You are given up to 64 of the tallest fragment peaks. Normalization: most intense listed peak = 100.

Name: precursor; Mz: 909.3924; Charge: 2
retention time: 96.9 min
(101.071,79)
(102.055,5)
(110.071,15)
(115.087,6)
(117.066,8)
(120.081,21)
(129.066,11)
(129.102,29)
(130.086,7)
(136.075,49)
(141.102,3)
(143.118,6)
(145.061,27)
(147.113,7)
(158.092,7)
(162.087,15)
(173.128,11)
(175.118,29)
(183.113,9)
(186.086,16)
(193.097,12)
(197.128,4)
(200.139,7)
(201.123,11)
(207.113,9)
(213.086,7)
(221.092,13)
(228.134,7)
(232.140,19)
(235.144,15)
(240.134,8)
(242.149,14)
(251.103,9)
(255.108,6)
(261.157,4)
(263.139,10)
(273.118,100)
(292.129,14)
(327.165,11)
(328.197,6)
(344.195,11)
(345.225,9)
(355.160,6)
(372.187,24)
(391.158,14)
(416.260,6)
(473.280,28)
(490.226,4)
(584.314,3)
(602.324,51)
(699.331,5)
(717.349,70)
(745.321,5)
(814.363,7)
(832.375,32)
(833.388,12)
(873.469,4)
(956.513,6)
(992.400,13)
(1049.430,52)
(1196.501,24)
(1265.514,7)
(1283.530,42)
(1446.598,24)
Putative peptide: SGQVYSFGC(cam)N(deam)DEGALGR, near certain, 99%
Modified residues: carbamidomethylation on C9 and deamidation on N10
Elemental formula: C75H112N22O29S
Calculated monoisotopic mass: 1816.7686 Da
Precursor error: +0.9 ppm
Matched intensity: 79%
Bonds covered: 15 of 16
Precursor neutral mass: 1816.770 Da
Order not shown by the fragments: S1-G2
Peak identities: 175.118 [y1], 232.140 [y2], 345.225 [y3], 416.260 [y4], 473.280 [y5], 602.324 [y6], 717.349 [y7], 832.375 [y8], 992.400 [y9], 1049.430 [y10], 1196.501 [y11], 1283.530 [y12], 1446.598 [y13], 145.061 [b2], 273.118 [b3], 372.187 [b4], 158.092 [y1-NH3], 328.197 [y3-NH3], 584.314 [y6-H2O], 814.363 [y8-H2O], 1265.514 [y12-H2O], 255.108 [b3-H2O], 355.160 [b4-NH3], 117.066 [a2], 344.195 [a4], 129.066 [int(GA)], 186.086 [int(GQ)], 200.139 [int(QV-CO)], 228.134 [int(QV)], 235.144 [int(VY-CO)], 242.149 [int(GAL)], 251.103 [int(YS)], 263.139 [int(VY)], 292.129 [int(SFG)], 101.071 [imm. Q], 102.055 [imm. E], 120.081 [imm. F], 136.075 [imm. Y]

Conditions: Sampled organism(s): Homo sapiens. Conditions of this sample: material: peripheral blood mononuclear cells; treatment: untreated control; extract: nuclear proteins; method: Q Exactive LC-MS/MS. Digestion of the proteins employed trypsin. Tandem mass spectra were obtained by HCD.